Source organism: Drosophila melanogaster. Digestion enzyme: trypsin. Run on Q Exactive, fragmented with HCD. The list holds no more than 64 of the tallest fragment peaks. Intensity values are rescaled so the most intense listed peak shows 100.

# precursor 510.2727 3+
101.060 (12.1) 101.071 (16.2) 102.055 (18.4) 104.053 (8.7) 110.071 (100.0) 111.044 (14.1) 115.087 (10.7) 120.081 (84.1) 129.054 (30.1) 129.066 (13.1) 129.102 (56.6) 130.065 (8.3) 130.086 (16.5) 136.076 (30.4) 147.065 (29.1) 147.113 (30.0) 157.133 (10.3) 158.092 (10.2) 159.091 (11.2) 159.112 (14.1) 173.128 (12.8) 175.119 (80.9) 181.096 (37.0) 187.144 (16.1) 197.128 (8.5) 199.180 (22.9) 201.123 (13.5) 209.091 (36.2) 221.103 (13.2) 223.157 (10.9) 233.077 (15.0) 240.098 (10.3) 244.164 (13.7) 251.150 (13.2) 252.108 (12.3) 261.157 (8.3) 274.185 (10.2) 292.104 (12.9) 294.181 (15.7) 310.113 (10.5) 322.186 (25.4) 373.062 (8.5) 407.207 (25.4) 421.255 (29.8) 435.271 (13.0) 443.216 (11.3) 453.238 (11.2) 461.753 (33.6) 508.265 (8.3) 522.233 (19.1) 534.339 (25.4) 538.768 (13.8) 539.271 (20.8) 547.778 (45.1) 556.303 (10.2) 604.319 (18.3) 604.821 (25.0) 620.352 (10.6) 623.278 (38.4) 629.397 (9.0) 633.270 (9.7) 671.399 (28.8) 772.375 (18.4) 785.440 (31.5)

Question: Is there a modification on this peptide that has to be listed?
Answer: Yes, report cyclisation to pyroglutamate on the N-terminus.

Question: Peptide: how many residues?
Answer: 13 residues long.

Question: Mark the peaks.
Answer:
175.119	y(1)
274.185	y(2)
421.255	y(3)
534.339	y(4)
671.399	y(5)
785.440	y(6)
461.753	y(7)++
547.778	y(9)++
604.319	y(10)++
209.091	b(2)
158.092	y(1)-NH3
453.238	y(7)-NH3++
538.768	y(9)-H2O++
181.096	a(2)
294.181	a(3)
223.157	int(HL-CO)
251.150	int(HL)
252.108	int(HN)
261.157	int(LF)
310.113	int(GDH)
101.071	imm Q
110.071	imm H
120.081	imm F
604.821	y(10)++ 13C

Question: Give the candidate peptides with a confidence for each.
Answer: (pyro)-QPLLGDHNHLFVR
Reliability: very high